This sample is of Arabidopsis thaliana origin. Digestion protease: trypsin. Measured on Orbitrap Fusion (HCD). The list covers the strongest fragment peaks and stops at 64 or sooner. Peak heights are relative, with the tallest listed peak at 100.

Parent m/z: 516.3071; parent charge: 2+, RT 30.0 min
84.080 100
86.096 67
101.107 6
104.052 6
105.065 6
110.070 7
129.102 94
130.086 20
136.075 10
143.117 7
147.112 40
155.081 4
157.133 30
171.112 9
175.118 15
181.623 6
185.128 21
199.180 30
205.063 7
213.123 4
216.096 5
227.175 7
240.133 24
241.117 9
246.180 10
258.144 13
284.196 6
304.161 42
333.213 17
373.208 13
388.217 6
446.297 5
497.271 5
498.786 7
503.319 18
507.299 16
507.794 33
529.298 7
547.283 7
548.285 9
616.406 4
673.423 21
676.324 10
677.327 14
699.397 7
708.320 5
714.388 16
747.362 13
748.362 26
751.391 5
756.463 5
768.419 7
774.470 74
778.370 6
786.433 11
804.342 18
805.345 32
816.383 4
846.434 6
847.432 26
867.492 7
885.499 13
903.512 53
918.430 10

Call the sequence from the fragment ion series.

Precursor record: m/z 516.3071 | charge 2+ | neutral mass 1030.600 Da.

y ladder, read from the C-terminal end, beginning with water plus a proton (19.018):
y1 147.112: +128.094 = K
y2 246.180: +99.068 = V
y3 333.213: +87.033 = S
y4 446.297: +113.084 = L/I
y5 503.319: +57.022 = G
y6 616.406: +113.087 = L/I
y7 673.423: +57.017 = G
y8 774.470: +101.047 = T
y9 903.512: +129.042 = E
The last y ion falls 128.09 short of MH+, which corresponds to K

b ions, from the N-terminus, starting at a proton (1.007):
b2 258.144: +257.137 = a gap, perhaps E + K, or R + T
b? 529.298: +271.154 = a gap, left open
b? 699.397: +170.099 = a gap, perhaps A + V, or G + L/I
b? 786.433: +87.036 = S
b? 885.499: +99.066 = V
Difference between MH+ less water and the last b ion: 128.10 = K

Answer: the peptide is KETGLGLSVK, with calculated mass 1030.602 Da. The masses do not tell L from I, so that choice is not read from the ladders.

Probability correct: 0.99
Peak assignments:
| m/z | ion |
|---|---|
| 84.080 | imm. K-NH3 |
| 86.096 | imm. L/I |
| 101.107 | a1 |
| 129.102 | y1-H2O |
| 130.086 | y1-NH3 |
| 143.117 | internal GL-CO |
| 147.112 | y1 |
| 171.112 | internal GL |
| 240.133 | b2-H2O |
| 241.117 | b2-NH3 |
| 246.180 | y2 |
| 258.144 | b2 |
| 284.196 | internal LGL |
| 333.213 | y3 |
| 446.297 | y4 |
| 503.319 | y5 |
| 507.299 | precursor-H2O++ |
| 507.794 | precursor-NH3++ |
| 529.298 | b5 |
| 616.406 | y6 |
| 673.423 | y7 |
| 699.397 | b7 |
| 756.463 | y8-H2O |
| 768.419 | b8-H2O |
| 774.470 | y8 |
| 786.433 | b8 |
| 867.492 | b9-H2O |
| 885.499 | b9 |
| 903.512 | y9 |